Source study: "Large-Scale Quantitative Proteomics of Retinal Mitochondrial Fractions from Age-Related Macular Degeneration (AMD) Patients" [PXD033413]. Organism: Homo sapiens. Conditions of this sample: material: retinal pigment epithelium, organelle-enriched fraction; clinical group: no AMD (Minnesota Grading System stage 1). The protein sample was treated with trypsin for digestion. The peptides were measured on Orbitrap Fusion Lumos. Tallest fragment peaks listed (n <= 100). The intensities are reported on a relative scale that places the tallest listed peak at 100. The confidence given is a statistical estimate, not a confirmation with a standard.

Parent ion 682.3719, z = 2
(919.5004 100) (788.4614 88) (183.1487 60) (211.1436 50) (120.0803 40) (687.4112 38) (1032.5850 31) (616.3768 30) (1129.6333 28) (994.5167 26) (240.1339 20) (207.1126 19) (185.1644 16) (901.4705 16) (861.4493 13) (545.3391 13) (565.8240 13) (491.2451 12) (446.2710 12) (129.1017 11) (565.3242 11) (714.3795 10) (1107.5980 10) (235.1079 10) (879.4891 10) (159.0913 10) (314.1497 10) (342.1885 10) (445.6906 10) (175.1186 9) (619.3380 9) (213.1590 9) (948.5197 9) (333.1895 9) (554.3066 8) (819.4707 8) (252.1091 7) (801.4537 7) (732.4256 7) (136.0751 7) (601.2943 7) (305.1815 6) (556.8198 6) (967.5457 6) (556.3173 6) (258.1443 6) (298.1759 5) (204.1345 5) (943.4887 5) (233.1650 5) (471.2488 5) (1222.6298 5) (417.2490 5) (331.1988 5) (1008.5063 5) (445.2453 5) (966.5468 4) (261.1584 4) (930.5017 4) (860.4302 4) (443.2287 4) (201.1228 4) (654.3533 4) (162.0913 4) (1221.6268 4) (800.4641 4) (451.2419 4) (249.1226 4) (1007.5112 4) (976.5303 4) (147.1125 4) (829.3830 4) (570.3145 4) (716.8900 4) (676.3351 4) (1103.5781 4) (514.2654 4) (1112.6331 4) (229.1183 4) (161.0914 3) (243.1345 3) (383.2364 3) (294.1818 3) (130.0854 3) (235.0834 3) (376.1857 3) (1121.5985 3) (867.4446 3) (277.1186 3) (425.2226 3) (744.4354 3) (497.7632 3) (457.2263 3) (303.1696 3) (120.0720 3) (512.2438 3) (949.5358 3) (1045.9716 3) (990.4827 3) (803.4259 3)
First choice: FSPLMTAAVLGTR (prob. 99%)
Modified residues: none; Molecular formula: C61H102N16O17S; Precursor mass error: -2.7 ppm; Backbone bonds with an ion: 10 of 12; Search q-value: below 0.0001; Species: Homo sapiens; Measured neutral mass: 1362.729 Da; Stretches of unproven order: F1-S2, G11-T12
Labelled peaks:
  120.0803 F immonium
  175.1186 y1
  183.1487 int. PL-CO
  185.1644 int. VL-CO
  207.1126 a2
  211.1436 int. PL
  213.1590 int. VL
  235.1079 b2
  298.1759 int. SPL
  314.1497 b3-H2O
  333.1895 y3
  417.2490 a4
  443.2287 int. PLMT
  445.2453 b4
  446.2710 y4
  514.2654 int. PLMTA
  545.3391 y5
  556.3173 y11-H2O^2+
  556.8198 y11-H2O^2+ 13C
  565.3242 y11^2+
  565.8240 y11^2+ 13C
  616.3768 y6
  687.4112 y7
  788.4614 y8
  919.5004 y9
  1032.5850 y10
  1129.6333 y11